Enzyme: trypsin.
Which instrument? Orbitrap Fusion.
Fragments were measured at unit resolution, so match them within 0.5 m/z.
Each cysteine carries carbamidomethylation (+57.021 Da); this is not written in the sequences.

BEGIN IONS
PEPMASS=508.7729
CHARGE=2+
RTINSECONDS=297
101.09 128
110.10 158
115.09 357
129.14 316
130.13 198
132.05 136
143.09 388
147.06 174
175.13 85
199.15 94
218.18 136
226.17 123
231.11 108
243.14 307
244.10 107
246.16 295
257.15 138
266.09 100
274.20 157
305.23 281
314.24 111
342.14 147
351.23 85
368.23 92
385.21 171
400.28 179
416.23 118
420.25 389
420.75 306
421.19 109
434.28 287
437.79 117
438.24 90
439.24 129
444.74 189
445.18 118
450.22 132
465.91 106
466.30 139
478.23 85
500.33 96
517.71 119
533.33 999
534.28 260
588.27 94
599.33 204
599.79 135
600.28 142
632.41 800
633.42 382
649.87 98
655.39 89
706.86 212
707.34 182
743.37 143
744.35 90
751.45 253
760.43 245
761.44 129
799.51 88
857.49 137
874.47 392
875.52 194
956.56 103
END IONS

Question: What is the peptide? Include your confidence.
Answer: AANQVVESAK (99%)

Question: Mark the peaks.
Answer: y5 at 533.33 | y6 at 632.41 | y8 at 874.47 | b2 at 143.09 | y6 iso1 at 633.42 | a2 at 115.09 | y1-18 at 129.14 | y4 at 434.28 | y3 at 305.23 | y5 iso1 at 534.28 | y7 at 760.43 | y8 iso1 at 875.52 | y1 at 147.06 | b4 at 385.21 | b5-18 at 466.30 | b3 at 257.15 | y8-17 at 857.49 | y2 at 218.18 | y7 iso1 at 761.44 | y4-18 at 416.23 | y8^2+ at 437.79 | b4-17 at 368.23 | b8 at 799.51

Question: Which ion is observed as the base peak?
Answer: The signal at m/z 533.33 corresponds to y5, namely the last 5 residues (VESAK), charge 1+.

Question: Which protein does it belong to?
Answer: Small ribosomal subunit protein uS11 (rps11, A9A3T4), residues 34 to 43.

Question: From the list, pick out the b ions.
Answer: b2, b3, b4 and b8.

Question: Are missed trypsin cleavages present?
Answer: Zero missed sites.